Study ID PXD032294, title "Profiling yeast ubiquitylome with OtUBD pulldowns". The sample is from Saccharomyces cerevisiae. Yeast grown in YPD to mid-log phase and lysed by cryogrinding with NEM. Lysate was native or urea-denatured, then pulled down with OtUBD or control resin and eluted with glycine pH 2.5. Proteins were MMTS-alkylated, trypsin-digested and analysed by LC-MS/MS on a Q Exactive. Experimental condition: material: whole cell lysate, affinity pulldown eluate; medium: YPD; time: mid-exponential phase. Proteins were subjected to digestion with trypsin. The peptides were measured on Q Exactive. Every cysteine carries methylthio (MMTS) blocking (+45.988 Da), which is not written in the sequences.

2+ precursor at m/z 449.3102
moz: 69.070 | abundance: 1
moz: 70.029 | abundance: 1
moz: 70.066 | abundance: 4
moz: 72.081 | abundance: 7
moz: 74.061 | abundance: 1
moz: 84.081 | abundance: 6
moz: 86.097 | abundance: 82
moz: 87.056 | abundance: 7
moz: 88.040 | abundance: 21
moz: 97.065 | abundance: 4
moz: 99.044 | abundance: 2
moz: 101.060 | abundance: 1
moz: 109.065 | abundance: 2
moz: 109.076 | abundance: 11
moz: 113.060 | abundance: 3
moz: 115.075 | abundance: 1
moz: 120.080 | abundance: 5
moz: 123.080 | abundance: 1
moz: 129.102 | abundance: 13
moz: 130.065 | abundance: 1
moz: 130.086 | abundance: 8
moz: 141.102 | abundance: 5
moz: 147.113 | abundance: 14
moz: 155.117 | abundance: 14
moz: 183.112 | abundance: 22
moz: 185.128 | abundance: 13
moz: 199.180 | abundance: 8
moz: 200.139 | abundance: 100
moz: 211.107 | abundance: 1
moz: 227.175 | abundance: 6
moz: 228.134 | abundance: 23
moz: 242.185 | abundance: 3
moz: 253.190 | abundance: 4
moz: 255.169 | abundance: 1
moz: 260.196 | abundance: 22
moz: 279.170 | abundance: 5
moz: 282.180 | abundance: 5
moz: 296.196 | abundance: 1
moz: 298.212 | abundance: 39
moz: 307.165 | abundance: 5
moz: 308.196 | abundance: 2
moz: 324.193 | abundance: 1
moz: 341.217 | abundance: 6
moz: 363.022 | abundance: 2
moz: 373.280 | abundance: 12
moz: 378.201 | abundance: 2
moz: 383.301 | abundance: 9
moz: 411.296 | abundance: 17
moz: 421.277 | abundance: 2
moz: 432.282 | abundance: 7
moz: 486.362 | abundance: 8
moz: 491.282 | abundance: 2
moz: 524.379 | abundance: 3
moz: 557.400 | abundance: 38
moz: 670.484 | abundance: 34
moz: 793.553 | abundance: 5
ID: NLIALILK
Est. probability: 0.99
Formula: C43H80N10O10
Calculated mass: 896.6059 Da
Intensity explained: 74%
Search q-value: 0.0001
Neutral mass: 896.606 Da
Order not shown by the fragments: N1-L2
Annotated peaks: [(84.081, "K-NH3 immonium"), (86.097, "L/I immonium"), (87.056, "a1"), (129.102, "y1-H2O"), (130.086, "y1-NH3"), (147.113, "y1"), (185.128, "int(IA)"), (199.180, "int(LI-CO)"), (200.139, "a2"), (211.107, "b2-NH3"), (227.175, "int(LI)"), (228.134, "b2"), (242.185, "y2-H2O"), (260.196, "y2"), (298.212, "int(LIA)"), (324.193, "b3-NH3"), (341.217, "b3"), (373.280, "y3"), (411.296, "int(LIAL)"), (486.362, "y4"), (557.400, "y5"), (670.484, "y6")]